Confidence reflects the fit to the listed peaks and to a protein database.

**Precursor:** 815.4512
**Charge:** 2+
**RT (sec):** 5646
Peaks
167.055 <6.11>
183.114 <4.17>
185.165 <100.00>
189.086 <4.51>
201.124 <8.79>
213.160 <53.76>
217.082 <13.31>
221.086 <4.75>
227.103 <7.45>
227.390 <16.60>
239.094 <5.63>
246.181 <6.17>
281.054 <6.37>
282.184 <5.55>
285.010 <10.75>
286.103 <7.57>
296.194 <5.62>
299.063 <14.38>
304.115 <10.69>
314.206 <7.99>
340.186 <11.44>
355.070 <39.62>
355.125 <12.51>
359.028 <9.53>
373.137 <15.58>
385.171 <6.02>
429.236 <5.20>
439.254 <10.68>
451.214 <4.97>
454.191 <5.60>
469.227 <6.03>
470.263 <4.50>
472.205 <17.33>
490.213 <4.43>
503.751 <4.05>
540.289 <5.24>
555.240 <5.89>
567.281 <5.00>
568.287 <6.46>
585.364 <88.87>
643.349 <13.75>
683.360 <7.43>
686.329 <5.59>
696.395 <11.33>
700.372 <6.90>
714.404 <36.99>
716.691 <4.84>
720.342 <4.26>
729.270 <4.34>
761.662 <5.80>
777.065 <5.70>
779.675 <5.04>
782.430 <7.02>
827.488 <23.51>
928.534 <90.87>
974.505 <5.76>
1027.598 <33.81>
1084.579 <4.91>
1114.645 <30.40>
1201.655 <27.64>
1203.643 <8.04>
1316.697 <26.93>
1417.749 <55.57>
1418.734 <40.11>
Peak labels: 246.181 (y2), 585.364 (y5), 714.404 (y6), 827.488 (y7), 928.534 (y8), 1027.598 (y9), 1114.645 (y10), 1201.655 (y11), 1316.697 (y12), 1417.749 (y13), 213.160 (b2), 314.206 (b3), 429.236 (b4), 696.395 (y6-H2O), 700.372 (y13-H2O++), 296.194 (b3-H2O), 185.165 (a2), 183.114 (int(VT-H2O)), 189.086 (int(TD-CO)), 201.124 (int(VT)), 217.082 (int(TD)), 227.103 (int(EP)), 286.103 (int(TDS-H2O)), 304.115 (int(TDS)), 340.186 (int(IEP)), 439.254 (int(PELV)), 469.227 (int(IEPE))
Matches:
1) IVTDSSVTIEPELVK: 99%
Elemental formula: C72H124N16O26
Precursor mass error: +0.4 ppm
Share of listed intensity explained: 67%
Bonds covered: 10 of 14
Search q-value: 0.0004
From protein: DegV domain-containing protein SP_1112 (SP_1112, Q97QT7)
Residues the ladder does not order: I1-V2, P11-L13, V14-K15

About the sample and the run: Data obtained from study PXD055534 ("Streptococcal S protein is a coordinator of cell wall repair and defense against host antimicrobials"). Sample organism: Streptococcus pneumoniae D39. The sample: strain: D39; material: cell lysate; medium: C+Y medium; time: exponential phase (OD600 0.2); extract: GFP-Trap pull-down. The protein sample was treated with trypsin for digestion. Spectra from Orbitrap Exploris 480.